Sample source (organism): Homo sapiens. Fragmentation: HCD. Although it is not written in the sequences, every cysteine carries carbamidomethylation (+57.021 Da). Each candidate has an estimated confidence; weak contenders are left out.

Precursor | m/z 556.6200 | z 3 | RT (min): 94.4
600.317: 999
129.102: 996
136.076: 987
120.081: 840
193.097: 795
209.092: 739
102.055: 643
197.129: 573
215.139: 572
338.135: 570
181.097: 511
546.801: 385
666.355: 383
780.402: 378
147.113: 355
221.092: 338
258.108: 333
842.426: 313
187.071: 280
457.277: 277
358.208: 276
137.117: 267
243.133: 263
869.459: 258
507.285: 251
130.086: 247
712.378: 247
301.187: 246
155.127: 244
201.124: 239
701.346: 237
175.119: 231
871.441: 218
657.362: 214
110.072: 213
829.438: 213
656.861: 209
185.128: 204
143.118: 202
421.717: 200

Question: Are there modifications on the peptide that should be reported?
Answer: Nope.

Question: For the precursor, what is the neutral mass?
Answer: 1666.838 Da, obtained as 3 × (m/z − 1.00728).

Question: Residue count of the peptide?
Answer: 16 amino acid residues.

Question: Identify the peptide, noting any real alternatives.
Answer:
  EPEIGEALKEDVGPGK 99%

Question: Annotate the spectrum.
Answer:
y1: 147.113
y3: 301.187
y4: 358.208
y5: 457.277
y7: 701.346
y8: 829.438
y10^2: 507.285
y12^2: 600.317
y13^2: 656.861
y1-18: 129.102
y1-17: 130.086
y14-18^2: 712.378
b2-18: 209.092
b3-18: 338.135
a1: 102.055
GEA internal: 258.108
y13^2 isotope: 657.362

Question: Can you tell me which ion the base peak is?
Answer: The signal at m/z 600.317 corresponds to y12^2, namely the last 12 residues (GEALKEDVGPGK), charge 2+.

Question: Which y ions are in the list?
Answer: y1, y3, y4, y5, y7, y8, y10, y12 and y13.